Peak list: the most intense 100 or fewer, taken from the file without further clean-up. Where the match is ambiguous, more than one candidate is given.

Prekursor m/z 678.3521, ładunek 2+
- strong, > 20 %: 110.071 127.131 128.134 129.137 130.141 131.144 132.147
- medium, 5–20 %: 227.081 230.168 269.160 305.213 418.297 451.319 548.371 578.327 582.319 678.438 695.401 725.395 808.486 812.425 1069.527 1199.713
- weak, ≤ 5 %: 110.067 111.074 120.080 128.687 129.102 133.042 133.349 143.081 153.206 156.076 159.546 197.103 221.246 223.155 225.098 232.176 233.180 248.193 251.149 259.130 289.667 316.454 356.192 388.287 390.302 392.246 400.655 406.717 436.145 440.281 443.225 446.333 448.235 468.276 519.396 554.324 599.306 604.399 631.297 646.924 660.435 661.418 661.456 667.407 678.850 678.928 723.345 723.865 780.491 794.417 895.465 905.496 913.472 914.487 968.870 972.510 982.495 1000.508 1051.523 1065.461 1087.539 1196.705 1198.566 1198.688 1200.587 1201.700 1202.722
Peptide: (+304.21)-LC(+57.02)FSTSSHL (99%)
Modifications: a TMTpro tag on the N-terminus and carbamidomethylation on C2; Bonds covered: 7 of 8; Precursor neutral mass: 1354.690 Da; Residues the ladder does not order: H8-L9
Peaks accounted for: 110.07 [imm. H], 111.07 [imm. H isotope], 120.08 [imm. F], 127.13 [reporter ion], 128.13 [reporter ion], 129.14 [reporter ion], 130.14 [reporter ion], 131.14 [reporter ion], 132.15 [reporter ion], 133.04 [imm. C(cam)], 197.10 [internal-SH-CO], 225.10 [internal-SH], 251.15 [y2-H2O], 269.16 [y2], 305.21 [intact tag], 356.19 [y3], 390.30 [a1], 418.30 [b1], 443.23 [y4], 578.33 [b2], 631.30 [y6], 725.40 [b3], 794.42 [b4-H2O], 812.43 [b4], 895.47 [b5-H2O], 913.47 [b5], 972.51 [a6], 982.50 [b6-H2O], 1000.51 [b6], 1069.53 [b7-H2O], 1087.54 [b7]

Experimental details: The analysed material came from Rattus norvegicus. Sample conditions: material: primary neurons. Protease for the digest: trypsin. These spectra were measured on Orbitrap Exploris 480. These are deconvoluted peaks, so an ion of higher charge, the precursor included, can appear at its 1+ m/z.